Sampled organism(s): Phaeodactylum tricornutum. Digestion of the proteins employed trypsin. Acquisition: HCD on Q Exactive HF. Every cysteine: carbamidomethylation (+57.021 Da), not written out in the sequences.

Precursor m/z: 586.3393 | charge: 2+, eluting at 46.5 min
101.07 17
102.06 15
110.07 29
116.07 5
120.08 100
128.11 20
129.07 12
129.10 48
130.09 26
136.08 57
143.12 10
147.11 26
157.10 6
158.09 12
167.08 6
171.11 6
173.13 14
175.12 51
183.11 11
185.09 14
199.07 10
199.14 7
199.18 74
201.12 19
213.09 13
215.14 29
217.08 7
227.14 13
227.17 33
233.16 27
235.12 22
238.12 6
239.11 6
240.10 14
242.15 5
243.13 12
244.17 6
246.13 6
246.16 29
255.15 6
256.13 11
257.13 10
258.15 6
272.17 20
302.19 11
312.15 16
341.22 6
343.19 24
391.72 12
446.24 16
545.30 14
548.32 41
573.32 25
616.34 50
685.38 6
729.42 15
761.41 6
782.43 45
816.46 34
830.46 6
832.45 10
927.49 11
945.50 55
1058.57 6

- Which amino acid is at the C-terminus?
  R, that is, arginine.

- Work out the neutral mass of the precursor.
  M = (m/z − 1.00728) × 2 = 1170.664 Da.

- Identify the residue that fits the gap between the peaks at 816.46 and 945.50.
  Taking the difference yields 129.04, in agreement with glutamate (E), residue mass 129.04.

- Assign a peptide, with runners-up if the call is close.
  ILESIAVAEAR
Est. probability: 99%

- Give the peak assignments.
  175.12 = y1 +R | 246.16 = y2 +A | 446.24 = y4 +AE | 545.30 = y5 +V | 616.34 = y6 +A | 729.42 = y7 +I | 816.46 = y8 +S | 945.50 = y9 +E | 1058.57 = y10 +L | 227.17 = b2 +IL | 158.09 = y1-17 | 927.49 = y9-18 | 199.18 = a2 | 242.15 = int(AVA) | 102.06 = immonium E

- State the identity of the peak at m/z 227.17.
  That's b2 at m/z 227.17, in other words the first 2 residues (IL), charge 1+.

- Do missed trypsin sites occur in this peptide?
  No.

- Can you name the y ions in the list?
  y1, y2, y4, y5, y6, y7, y8, y9 and y10.

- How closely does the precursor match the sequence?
  The m/z calculates to 586.3377, so the error is +2.7 ppm.